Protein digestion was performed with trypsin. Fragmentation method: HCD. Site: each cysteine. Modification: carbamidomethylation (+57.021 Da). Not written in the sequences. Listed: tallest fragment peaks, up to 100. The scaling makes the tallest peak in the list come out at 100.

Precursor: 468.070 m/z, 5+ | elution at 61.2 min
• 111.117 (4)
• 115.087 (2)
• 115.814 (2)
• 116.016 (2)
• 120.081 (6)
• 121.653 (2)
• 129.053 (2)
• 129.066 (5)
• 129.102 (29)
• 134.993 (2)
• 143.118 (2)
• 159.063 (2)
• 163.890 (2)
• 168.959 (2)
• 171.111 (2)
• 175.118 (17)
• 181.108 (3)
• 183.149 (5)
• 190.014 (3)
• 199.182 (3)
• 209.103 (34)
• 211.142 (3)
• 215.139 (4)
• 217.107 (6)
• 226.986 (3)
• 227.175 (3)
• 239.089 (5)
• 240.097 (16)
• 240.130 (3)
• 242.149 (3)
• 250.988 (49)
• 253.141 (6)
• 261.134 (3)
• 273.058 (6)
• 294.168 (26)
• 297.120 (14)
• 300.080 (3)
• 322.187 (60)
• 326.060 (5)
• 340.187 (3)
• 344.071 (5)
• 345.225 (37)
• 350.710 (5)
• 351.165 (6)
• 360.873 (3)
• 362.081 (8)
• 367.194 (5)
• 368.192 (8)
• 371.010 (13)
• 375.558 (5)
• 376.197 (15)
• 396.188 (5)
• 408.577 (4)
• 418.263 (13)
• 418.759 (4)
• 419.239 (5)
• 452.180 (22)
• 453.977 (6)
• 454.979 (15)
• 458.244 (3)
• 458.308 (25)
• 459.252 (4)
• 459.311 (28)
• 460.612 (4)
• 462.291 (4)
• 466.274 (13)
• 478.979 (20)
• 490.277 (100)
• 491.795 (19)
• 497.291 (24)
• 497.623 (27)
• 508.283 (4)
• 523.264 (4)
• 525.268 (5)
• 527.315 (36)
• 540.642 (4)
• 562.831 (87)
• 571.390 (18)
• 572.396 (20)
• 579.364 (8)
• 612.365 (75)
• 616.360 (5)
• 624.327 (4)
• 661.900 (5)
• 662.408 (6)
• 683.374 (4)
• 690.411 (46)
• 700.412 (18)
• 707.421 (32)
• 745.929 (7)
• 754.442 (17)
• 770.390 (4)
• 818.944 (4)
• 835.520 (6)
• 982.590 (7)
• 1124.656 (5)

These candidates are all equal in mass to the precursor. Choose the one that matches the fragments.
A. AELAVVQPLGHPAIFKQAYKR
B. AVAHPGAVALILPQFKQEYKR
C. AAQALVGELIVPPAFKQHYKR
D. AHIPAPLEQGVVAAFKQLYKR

AHIPAPLEQGVVAAFKQLYKR, option D.

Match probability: 0.99
Peak annotations:
mz,ion
490.277,b5+
562.831,y9++
612.365,y10++
322.187,b3+
690.411,y12++
527.315,y8++
209.103,b2+
707.421,y5+
294.168,b6++
491.795,y7++
700.412,b7+
175.118,y1+
754.442,y13++
418.263,y6++
466.274,y3+
579.364,y4+
745.929,y13-NH3++
982.590,y7+
835.520,y6+
120.081,imm F
1124.656,y9+
661.900,y11++
375.558,y9+++
350.710,b7++
183.149,int IP-CO
419.239,b4+
525.268,int PLEQG
616.360,y16+++
460.612,y12+++
408.577,y10+++
340.187,int PLE
242.149,int QL
211.142,int IP
181.108,a2+
171.111,int VA
143.118,int VA-CO